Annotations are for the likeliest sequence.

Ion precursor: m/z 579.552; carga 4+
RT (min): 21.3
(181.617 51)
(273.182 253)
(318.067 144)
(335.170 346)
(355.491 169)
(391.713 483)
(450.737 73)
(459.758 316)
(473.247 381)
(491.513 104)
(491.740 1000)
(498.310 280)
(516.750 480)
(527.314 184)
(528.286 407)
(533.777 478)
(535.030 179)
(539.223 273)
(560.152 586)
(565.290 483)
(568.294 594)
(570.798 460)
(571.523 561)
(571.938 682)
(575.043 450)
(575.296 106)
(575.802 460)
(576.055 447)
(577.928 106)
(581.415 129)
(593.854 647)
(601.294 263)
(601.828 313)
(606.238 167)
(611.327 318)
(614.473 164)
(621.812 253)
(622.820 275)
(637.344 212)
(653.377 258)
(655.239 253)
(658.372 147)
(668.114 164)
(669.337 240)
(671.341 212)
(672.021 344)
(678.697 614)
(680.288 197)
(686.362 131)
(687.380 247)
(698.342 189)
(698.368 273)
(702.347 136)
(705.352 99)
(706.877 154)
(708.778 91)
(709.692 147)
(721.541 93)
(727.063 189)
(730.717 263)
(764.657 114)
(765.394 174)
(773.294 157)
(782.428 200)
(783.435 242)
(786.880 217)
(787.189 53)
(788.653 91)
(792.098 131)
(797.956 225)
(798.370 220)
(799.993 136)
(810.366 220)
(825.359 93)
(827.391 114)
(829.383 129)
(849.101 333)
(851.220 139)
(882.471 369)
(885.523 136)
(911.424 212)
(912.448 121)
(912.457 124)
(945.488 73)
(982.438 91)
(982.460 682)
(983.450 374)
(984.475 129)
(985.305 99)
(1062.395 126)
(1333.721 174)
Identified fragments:
491.740: y8++
982.460: y8
391.713: b6++
575.043: precursor-H2O++++
528.286: b8-H2O++
473.247: b7++
335.170: y5++
601.828: b9-H2O++
539.223: y4-NH3
621.812: y10++
669.337: y5
798.370: y6
637.344: b5-NH3
782.428: b6
765.394: b6-NH3
1333.721: b10
658.372: b10-H2O++
575.296: precursor-NH3++++
945.488: b7
Candidate: QIRQQQYKFLPSELRDEH
Reliability: high, 90%
Mods: none | Chemical formula: C102H159N31O31 | Bonds covered: 6 of 17 | Protein: Talin-1 (Tln1, P26039) | Residues: 2524-2541 | Organism: Mus musculus | Neutral mass: 2314.179 Da | Order not fixed by the main ion series: Q1-Q6, F9-L10, P11-S12, L14-H18

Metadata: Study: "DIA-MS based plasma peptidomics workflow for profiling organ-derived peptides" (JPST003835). Origin (species): Mus musculus. Sample details: material: liver; extract: endogenous peptide extract. Which protease was used? None; the peptides were measured undigested. Analysis was carried out on timsTOF HT.